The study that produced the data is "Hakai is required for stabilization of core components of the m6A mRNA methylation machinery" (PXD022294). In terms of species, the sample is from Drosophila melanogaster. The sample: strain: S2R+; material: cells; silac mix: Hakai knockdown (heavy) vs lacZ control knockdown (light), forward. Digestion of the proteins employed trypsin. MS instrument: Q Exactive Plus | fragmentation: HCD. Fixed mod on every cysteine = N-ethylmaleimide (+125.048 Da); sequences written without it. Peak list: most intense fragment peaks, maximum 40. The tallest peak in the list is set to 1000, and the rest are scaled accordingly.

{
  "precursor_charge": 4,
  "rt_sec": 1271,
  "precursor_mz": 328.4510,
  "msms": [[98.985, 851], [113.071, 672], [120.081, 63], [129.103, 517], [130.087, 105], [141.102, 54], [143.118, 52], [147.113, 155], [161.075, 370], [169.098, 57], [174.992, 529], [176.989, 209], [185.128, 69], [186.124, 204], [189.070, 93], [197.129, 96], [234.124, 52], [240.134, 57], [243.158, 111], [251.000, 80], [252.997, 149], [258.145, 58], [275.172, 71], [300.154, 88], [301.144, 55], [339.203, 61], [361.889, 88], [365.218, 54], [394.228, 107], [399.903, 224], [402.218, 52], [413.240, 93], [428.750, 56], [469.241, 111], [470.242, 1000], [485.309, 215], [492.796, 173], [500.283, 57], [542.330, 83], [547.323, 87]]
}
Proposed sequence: INVKNEKPLQK
Posterior probability: 99%
Alternatives: n/a
Monoisotopic mass: 1309.7718 Da
Precursor mass error: +2.4 ppm
Explained intensity: 26%
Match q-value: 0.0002
Protein: Eukaryotic translation initiation factor 3 subunit D-1 (eIF3d1, Q9VCK0)
Position in protein: 215-225
Species: Drosophila melanogaster
Peaks accounted for: y1-H2O at 129.10, y1-NH3 at 130.09, y1 at 147.11, y4^2 at 243.16, y2-NH3 at 258.15, y2 at 275.17, y9^3 at 361.89, y10^3 at 399.90, y7^2 at 428.75, y4 at 485.31, y8^2 at 492.80, y9^2 at 542.33